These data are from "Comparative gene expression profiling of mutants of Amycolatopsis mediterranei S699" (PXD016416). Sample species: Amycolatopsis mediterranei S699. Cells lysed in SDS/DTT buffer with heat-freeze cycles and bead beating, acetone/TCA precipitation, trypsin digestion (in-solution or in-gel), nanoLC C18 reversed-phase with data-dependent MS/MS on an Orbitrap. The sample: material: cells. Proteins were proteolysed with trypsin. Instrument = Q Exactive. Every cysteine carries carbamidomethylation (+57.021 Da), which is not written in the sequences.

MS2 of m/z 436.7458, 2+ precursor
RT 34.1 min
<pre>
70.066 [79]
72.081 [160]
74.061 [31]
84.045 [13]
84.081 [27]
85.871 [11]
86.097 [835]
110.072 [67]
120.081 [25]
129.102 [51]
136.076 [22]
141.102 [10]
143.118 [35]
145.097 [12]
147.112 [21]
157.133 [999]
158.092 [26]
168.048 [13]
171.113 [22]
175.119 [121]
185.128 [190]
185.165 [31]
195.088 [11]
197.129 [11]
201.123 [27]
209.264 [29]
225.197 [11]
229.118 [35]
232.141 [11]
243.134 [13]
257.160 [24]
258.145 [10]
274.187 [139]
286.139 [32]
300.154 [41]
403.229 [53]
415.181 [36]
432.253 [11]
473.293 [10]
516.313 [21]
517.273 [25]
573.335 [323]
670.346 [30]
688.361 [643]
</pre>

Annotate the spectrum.
175.119  y1+ +R
274.187  y2+ +V
403.229  y3+ +E
516.313  y4+ +L
573.335  y5+ +G
688.361  y6+ +D
185.128  b2+ +AI
300.154  b3+ +D
158.092  y1-NH3+
257.160  y2-NH3+
670.346  y6-H2O+
157.133  a2+
143.118  internal GL-CO
171.113  internal GL
201.123  internal ID-CO
229.118  internal ID
243.134  internal LE
286.139  internal IDG
415.181  internal DGLE
72.081  immonium V
84.045  immonium E-H2O
86.097  immonium L/I

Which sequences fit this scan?
AIDGLEVR, 99%

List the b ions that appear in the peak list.
b2 and b3.